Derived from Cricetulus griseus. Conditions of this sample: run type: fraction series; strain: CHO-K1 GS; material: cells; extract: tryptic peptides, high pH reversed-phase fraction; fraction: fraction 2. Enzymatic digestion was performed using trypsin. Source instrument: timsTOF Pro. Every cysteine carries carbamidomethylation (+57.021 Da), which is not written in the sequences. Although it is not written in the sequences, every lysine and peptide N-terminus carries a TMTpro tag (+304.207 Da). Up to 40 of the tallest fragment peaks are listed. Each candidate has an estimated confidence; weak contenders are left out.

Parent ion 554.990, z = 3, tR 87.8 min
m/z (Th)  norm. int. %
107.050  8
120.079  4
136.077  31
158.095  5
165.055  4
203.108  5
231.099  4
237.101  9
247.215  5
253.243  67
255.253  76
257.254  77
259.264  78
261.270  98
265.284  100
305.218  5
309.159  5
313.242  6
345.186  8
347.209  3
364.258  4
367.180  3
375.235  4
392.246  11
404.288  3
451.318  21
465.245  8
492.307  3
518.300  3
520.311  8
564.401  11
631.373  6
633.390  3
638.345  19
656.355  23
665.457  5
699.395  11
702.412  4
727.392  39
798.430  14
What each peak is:
mz,ion
136.077,immonium Y
392.246,b1
451.318,y1
564.401,y2
638.345,b3-18
656.355,b3
699.395,a4
727.392,b4
798.430,b5
Candidate peptides: {"SYTAAEATLK": "99%"}
Modifications: only the fixed ones | Chemical formula: C62[13C]14H125N13[15N]4O23 | Calculated monoisotopic mass: 1661.9485 Da | Cleavages seen: 6 of 9 | Precursor neutral mass: 1661.948 Da | Residues whose order the peaks leave open: Y2-T3, E6-T8